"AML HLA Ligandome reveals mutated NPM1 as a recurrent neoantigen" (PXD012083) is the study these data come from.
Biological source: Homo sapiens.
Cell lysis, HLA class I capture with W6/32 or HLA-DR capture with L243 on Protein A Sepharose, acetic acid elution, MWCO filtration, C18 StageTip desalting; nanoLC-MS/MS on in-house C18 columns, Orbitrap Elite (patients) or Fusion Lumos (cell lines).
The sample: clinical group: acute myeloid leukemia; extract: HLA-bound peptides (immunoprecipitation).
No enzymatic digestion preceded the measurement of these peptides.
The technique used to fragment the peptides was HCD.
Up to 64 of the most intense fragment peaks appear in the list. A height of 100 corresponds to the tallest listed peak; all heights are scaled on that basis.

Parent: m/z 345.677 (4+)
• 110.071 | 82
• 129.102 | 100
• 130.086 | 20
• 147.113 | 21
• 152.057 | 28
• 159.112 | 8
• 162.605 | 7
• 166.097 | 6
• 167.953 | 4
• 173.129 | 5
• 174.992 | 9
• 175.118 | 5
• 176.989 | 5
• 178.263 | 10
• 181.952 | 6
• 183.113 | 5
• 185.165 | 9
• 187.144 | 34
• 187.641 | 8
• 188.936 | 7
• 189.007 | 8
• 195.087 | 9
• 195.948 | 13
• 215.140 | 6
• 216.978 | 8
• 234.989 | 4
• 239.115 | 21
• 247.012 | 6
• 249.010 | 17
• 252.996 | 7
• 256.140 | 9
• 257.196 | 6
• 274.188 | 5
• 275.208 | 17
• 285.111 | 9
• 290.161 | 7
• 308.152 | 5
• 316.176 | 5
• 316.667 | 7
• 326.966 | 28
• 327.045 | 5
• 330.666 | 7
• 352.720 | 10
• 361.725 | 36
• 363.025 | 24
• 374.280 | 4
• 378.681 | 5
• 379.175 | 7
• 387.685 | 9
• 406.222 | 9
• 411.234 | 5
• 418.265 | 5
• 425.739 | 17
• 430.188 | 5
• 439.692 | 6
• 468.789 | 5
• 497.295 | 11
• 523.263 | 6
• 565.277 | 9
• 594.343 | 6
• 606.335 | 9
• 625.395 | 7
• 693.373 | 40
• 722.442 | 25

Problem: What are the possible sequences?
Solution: HTINGHNCEVKK (0.99)

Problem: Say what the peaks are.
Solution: 110.071 = immonium H; 129.102 = y1-H2O; 130.086 = y1-NH3; 147.113 = y1; 187.641 = y3²⁺; 239.115 = b2; 257.196 = y2-H2O; 275.208 = y2; 330.666 = b6²⁺; 374.280 = y3; 378.681 = b7-H2O²⁺; 379.175 = b7-NH3²⁺; 387.685 = b7²⁺; 430.188 = b8-H2O²⁺; 523.263 = b5; 606.335 = y5